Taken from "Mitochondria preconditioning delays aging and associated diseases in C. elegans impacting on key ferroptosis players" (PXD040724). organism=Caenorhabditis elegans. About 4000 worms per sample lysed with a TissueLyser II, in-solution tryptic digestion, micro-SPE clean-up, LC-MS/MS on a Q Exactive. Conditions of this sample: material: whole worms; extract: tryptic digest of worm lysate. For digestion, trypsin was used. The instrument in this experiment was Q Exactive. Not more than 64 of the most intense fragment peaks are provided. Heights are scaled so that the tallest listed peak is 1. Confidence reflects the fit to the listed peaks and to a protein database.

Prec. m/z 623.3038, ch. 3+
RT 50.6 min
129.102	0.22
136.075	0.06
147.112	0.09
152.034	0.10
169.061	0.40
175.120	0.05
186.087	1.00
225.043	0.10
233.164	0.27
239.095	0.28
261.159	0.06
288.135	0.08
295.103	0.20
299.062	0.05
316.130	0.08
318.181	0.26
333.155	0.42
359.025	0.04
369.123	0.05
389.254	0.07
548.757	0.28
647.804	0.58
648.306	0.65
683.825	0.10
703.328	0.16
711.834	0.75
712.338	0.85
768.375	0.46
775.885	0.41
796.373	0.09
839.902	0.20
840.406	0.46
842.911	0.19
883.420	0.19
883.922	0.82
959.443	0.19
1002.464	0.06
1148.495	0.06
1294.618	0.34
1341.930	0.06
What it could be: {"GQFLGAPTHYDYENKK": "secure"}
Modifications: none; Monoisotopic mass: 1866.8901 Da; Precursor mass error: -0.3 ppm; Explained intensity: 64%; Cleavages seen: 9 of 15; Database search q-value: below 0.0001; Observed mass: 1866.890 Da
Fragment ions:
186.09 → b2
712.34 → y12++ iso1
711.83 → y12++
648.31 → y10++ iso1
647.80 → y10++
768.38 → y13++
333.16 → b3
169.06 → b2-NH3
548.76 → y8++
233.16 → int FL-CO
318.18 → int FLG
129.10 → y1-H2O
959.44 → y7
703.33 → y12-NH3++
796.37 → y6
147.11 → y1
316.13 → b3-NH3
389.25 → y3
261.16 → int FL
136.08 → immonium Y